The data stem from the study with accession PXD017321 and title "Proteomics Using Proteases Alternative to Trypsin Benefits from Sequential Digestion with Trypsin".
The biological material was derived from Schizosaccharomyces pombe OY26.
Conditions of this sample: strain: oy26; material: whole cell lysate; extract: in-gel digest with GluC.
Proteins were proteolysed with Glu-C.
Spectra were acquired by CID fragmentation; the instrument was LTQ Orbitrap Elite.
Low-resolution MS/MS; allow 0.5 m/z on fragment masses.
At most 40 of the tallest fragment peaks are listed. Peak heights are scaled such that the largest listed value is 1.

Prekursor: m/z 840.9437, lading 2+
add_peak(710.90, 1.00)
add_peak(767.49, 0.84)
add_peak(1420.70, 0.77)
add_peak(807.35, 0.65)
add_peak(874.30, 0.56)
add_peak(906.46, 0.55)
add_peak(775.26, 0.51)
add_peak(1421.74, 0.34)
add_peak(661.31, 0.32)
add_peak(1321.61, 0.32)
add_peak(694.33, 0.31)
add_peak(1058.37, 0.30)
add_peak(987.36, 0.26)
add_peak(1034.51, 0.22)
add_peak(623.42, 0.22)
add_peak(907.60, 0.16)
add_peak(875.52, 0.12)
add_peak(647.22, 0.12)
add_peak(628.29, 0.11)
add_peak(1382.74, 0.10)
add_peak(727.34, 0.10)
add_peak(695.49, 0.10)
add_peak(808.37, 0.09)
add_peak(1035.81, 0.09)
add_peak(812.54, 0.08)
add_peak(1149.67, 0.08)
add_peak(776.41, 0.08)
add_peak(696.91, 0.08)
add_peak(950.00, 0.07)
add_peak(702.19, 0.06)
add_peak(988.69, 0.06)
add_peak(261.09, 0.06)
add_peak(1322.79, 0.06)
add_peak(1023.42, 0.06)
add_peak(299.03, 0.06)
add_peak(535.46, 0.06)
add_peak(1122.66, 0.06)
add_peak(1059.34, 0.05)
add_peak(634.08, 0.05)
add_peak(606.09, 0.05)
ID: AQVGGPIALVQDGDVIE [confident]
Precursor error: -0.1 ppm
Peaks accounted for:
y2: 261.09
b3: 299.03
b7: 623.42
y6: 647.22
b8: 694.33
b8 isotope: 695.49
y7: 775.26
y7 isotope: 776.41
b9: 807.35
b9 isotope: 808.37
y8: 874.30
b10: 906.46
b10 isotope: 907.60
y9: 987.36
b11: 1034.51
y10: 1058.37
y10 isotope: 1059.34
b12: 1149.67
b14: 1321.61
b14 isotope: 1322.79
y14: 1382.74
b15: 1420.70
b15 isotope: 1421.74